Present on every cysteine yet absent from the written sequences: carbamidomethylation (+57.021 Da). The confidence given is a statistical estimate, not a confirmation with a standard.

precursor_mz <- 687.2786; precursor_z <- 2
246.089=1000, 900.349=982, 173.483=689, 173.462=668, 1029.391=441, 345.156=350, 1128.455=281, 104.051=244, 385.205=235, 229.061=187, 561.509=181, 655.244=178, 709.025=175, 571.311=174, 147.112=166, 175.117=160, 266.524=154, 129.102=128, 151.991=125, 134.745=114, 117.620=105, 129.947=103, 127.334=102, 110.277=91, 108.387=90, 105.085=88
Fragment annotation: 147.112 -> y1 +K | 655.244 -> y5 | 900.349 -> y8 +GST | 1029.391 -> y9 +E | 1128.455 -> y10 +V | 246.089 -> b2 +MN | 345.156 -> b3 +V | 129.102 -> y1-18 | 229.061 -> b2-17 | 104.051 -> Imm-M
Hits:
1. MNVEGSTCSTCK, probability 0.90
Mods: only the fixed ones
Elemental formula: C51H88N16O22S3
Calculated mass: 1372.5421 Da
Mass error: +0.4 ppm
Observed mass: 1372.543 Da
Residues the ladder does not order: M1-N2, G5-T7, C8-C11

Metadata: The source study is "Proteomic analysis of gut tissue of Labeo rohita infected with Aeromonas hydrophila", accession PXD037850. The sample originates from Labeo rohita. Sample details: material: intestine tissue; treatment: vehicle (PBS injection); time: 48 hours post infection. Protease for the digest: trypsin. Spectra were recorded on Orbitrap Fusion using HCD fragmentation.